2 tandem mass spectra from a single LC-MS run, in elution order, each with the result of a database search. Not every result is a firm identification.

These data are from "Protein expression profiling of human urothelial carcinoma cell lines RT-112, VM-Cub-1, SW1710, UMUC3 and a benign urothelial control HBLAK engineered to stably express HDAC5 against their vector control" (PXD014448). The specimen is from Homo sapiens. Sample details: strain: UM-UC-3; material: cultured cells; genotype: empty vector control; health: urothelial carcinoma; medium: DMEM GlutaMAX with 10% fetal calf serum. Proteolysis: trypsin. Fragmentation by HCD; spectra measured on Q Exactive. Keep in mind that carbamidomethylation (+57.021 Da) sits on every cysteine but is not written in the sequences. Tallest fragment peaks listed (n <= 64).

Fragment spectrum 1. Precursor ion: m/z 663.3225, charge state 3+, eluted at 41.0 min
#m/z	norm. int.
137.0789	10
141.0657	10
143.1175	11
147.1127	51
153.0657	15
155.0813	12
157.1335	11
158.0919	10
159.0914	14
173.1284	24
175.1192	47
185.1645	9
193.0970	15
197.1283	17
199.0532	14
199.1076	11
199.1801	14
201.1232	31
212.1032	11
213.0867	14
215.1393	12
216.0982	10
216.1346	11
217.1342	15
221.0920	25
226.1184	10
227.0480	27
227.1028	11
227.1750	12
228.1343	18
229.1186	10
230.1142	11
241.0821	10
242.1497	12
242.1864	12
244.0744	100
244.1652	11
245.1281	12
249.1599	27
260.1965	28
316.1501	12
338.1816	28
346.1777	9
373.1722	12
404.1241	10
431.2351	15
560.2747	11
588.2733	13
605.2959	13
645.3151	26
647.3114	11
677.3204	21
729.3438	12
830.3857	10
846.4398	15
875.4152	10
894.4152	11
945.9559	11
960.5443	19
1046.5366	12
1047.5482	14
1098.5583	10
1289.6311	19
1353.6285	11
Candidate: no peptide assigned

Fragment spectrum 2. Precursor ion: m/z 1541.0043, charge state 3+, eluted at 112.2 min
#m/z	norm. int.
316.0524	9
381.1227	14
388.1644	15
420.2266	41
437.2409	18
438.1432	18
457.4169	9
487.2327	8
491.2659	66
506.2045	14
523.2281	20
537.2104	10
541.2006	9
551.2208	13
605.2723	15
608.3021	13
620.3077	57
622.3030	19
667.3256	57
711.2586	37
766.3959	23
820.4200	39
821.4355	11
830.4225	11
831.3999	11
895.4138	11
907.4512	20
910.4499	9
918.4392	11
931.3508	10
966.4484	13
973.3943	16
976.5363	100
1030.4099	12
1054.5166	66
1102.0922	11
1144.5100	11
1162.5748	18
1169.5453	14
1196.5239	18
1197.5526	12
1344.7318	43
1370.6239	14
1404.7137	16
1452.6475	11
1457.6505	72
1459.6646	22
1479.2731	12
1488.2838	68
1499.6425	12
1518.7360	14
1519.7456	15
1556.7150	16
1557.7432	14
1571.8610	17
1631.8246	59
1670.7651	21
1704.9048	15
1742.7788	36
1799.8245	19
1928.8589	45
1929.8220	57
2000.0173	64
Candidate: no confident match